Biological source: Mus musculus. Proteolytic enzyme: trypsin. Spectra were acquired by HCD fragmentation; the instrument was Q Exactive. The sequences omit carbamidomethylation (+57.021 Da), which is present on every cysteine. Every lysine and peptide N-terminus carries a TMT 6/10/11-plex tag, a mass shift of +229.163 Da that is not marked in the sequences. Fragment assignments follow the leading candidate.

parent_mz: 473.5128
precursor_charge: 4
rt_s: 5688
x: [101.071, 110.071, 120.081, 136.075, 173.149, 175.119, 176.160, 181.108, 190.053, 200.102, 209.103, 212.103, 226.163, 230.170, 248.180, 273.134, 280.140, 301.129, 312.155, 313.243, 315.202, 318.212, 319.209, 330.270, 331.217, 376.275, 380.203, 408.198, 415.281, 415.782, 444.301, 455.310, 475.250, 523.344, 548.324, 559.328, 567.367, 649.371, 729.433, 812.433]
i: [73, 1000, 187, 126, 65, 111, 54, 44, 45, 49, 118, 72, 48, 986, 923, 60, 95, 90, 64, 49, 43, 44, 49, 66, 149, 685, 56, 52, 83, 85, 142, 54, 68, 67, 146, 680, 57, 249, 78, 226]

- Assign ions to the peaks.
  imm H (110.07); whole tag (230.17); y1 (376.28); b3 (559.33); y4 (649.37); y5 (812.43); b1 (331.22); y3 (548.32); b2 (444.30); imm Y (136.08); internal AH (209.10); internal AAH (280.14); internal HY (301.13); b5 (729.43); y6(2+) (475.25); internal HY-CO (273.13); internal GAA (200.10); internal AH-CO (181.11)

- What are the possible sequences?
  TIDLGAAAHYTGDK [confident, 99%]

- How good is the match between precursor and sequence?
  By calculation the m/z is 473.5136, which means an error of -1.7 ppm.

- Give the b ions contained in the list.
  b1, b2, b3 and b5.

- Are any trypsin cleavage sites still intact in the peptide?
  It has none.

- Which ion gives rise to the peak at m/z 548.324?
  m/z 548.324, ion y3, the last 3 residues (GDK), charge 1+.